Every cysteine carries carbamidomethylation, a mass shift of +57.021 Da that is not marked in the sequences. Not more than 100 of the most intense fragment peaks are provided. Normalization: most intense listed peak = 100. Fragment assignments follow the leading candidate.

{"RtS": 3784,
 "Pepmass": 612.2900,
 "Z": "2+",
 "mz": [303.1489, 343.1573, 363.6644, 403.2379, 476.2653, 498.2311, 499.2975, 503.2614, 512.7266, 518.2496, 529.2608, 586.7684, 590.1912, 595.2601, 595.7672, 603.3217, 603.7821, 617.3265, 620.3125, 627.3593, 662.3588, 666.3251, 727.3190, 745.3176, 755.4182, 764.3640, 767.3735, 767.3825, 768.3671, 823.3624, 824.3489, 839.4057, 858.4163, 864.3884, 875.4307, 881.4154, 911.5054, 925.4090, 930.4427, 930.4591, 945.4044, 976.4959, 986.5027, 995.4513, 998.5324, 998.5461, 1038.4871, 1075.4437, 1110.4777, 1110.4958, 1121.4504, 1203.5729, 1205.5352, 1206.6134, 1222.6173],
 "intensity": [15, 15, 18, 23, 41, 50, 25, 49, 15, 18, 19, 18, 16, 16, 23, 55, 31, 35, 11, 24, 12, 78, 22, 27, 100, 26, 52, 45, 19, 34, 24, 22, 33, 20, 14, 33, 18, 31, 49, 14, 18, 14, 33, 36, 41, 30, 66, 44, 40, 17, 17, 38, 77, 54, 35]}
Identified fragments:
666.33 → y5
767.37 → y6
498.23 → y8²⁺
503.26 → y4
1110.48 → y9
995.45 → y8
881.42 → y7
603.78 → precursor-NH3²⁺
864.39 → y7-NH3
303.15 → y2
343.16 → b3
Candidate: IDNNTYSLHF 0.99
Modified residues: none; Molecular formula: C55H78N14O18; Error: +2.9 ppm; Matched intensity: 24%; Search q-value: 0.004

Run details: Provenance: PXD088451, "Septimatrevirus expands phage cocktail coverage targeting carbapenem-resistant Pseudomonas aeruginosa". Septimatrevirus and Pbunavirus phages were isolated and characterized for host range against carbapenem-resistant Pseudomonas aeruginosa, cytotoxicity and cocktail stability. Proteomics was used to characterize a purified phage preparation (virion proteins); a single run is deposited. The digestion used trypsin. Instrument = timsTOF HT.